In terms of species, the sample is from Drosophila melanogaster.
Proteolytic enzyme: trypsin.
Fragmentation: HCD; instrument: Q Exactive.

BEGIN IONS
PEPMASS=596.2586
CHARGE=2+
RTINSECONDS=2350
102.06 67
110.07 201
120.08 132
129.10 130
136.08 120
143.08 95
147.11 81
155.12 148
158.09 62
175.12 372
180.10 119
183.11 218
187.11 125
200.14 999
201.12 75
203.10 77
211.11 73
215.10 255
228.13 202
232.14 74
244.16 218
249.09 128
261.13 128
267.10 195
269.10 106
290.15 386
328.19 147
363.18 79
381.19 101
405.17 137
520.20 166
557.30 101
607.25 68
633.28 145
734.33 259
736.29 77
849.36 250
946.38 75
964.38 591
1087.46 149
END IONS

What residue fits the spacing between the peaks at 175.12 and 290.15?
The spacing of 115.03 matches aspartate (D), whose residue mass is 115.03.

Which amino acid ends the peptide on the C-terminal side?
R = arginine.

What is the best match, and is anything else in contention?
- NLDDTIDDDR, probability 99%

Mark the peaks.
mz,ion
200.14,a2
964.38,y8
290.15,y2
175.12,y1
734.33,y6
849.36,y7
228.13,b2
520.20,y4
633.28,y5
405.17,y3
946.38,y8-H2O
211.11,b2-NH3
158.09,y1-NH3